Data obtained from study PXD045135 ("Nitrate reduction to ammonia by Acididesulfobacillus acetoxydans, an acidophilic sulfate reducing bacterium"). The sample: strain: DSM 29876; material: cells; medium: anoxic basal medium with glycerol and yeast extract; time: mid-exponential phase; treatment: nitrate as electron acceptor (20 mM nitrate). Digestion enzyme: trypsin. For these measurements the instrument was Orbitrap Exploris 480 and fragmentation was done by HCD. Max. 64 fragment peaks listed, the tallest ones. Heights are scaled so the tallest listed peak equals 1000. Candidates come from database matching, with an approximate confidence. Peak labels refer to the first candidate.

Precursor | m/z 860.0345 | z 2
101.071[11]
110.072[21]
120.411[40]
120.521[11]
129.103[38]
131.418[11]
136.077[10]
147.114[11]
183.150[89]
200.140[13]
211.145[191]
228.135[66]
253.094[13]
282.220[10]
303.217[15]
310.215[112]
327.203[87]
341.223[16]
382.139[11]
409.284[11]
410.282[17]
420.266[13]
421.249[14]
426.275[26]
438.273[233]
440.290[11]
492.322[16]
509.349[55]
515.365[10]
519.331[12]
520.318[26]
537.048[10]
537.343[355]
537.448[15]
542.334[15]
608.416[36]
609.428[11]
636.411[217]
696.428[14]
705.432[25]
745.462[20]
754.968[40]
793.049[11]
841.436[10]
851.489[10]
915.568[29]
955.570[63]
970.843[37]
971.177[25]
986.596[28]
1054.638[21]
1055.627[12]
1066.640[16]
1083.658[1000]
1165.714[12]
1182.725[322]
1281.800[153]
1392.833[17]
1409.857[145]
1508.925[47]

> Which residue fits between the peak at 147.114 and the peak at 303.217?
Delta = 156.103; match: arginine (R) (residue mass 156.101).

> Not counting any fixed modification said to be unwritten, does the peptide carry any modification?
The answer is no.

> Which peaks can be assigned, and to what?
imm Q (101.071), y1-H2O (129.103), y1 (147.114), a2 (183.150), internal-VQ-CO (200.140), b2 (211.145), internal-VQ (228.135), a3 (282.220), y2 (303.217), b3 (310.215), internal-VQV (327.203), internal-LVQ (341.223), a4 (410.282), b4-H2O (420.266), b4-NH3 (421.249), internal-VQVV (426.275), b4 (438.273), internal-LVQV (440.290), a5 (509.349), y4 (515.365), b5-H2O (519.331), b5-NH3 (520.318), b5 (537.343), y10^2+ (542.334), a6 (608.416), b6 (636.411), y13-H2O^2+ (696.428), y13^2+ (705.432), y6 (745.462), y14^2+ (754.968), y8 (915.568), y9 (986.596), y10-NH3 (1066.640), y10 (1083.658), y11-NH3 (1165.714), y11 (1182.725), y12 (1281.800), y13-NH3 (1392.833), y13 (1409.857), y14 (1508.925)

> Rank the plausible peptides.
PLVQVVPAGITEIVRK [high, 99%]